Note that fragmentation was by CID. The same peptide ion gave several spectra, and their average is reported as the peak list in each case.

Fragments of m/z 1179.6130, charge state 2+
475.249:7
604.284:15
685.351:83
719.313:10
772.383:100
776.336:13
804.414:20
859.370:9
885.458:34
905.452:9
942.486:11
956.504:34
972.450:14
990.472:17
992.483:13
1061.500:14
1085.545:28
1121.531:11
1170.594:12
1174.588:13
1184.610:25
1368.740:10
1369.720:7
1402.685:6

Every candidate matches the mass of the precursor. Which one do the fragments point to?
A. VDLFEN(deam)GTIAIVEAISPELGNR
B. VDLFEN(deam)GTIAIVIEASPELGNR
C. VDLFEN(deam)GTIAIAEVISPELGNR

Option A: VDLFEN(deam)GTIAIVEAISPELGNR. b and y ions matched in the spectrum: 16 for A, 14 for B and 13 for C.

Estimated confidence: 99%
Annotation:
  772.383 y7
  685.351 y6
  885.458 y8
  956.504 y9
  1085.545 y10
  1184.610 y11
  990.472 b9
  604.284 b5
  972.450 b9-H2O
  1061.500 b10
  776.336 b7
  1174.588 b11
  1170.594 p-H2O 2+
  942.486 y18 2+
  1368.740 y13
  719.313 b6
  859.370 b8-H2O
  475.249 b4
  1402.685 b13